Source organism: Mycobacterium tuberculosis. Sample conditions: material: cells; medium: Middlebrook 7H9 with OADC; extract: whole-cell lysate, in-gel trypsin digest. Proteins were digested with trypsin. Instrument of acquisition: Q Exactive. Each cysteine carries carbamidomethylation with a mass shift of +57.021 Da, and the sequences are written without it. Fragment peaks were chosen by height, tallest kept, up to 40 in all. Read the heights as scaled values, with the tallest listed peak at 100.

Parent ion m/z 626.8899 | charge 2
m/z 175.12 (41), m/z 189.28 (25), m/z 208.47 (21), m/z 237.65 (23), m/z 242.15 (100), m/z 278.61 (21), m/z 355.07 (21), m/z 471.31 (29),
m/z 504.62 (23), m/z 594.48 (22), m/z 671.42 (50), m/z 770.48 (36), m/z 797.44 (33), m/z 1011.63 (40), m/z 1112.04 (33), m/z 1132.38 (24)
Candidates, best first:
#1 LQLQVSLPAKR [99%]
Modified residues: none
Molecular formula: C56H101N17O15
Precursor mass error: -0.8 ppm
Intensity explained: 55%
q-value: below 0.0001
Stretches of unproven order: L1-Q2, L3-Q4, S6-L7, P8-K10
Peak labels: 175.12 -> y1, 471.31 -> y4, 671.42 -> y6, 770.48 -> y7, 1011.63 -> y9, 242.15 -> b2